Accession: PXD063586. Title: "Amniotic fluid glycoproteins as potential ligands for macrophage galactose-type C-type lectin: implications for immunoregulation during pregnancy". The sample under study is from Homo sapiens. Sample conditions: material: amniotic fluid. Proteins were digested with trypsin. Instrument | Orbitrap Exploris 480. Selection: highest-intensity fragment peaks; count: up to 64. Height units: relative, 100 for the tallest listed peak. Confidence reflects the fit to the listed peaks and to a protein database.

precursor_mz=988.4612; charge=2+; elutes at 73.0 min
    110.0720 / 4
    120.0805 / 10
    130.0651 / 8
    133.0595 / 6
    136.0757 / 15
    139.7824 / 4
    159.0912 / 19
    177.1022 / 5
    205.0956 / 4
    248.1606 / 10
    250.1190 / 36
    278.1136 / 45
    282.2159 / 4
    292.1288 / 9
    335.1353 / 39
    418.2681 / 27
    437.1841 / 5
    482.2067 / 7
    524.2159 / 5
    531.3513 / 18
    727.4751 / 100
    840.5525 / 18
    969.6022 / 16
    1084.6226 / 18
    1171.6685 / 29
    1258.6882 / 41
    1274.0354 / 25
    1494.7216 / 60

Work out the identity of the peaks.
248.1606 y2 +TK | 418.2681 y4 +GL | 531.3513 y5 +L | 727.4751 y7 +PV | 840.5525 y8 +L | 969.6022 y9 +E | 1084.6226 y10 +D | 1171.6685 y11 +S | 1258.6882 y12 +S | 1494.7216 y14 +SC(mmts) | 278.1136 b2 +NY | 335.1353 b3 +G | 482.2067 b4 +F | 250.1190 a2 | 177.1022 internal GF-CO | 205.0956 internal GF | 292.1288 internal GFS | 120.0805 F immonium | 136.0757 Y immonium

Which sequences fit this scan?
- NYGFSC(mmts)SSDELPVLGLTK, very strong, 99%

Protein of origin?
Galectin-3-binding protein (LGALS3BP, Q08380), residues 491 to 508.

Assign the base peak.
The m/z 727.4751 peak is y7, meaning the last 7 residues (PVLGLTK), charge 1+.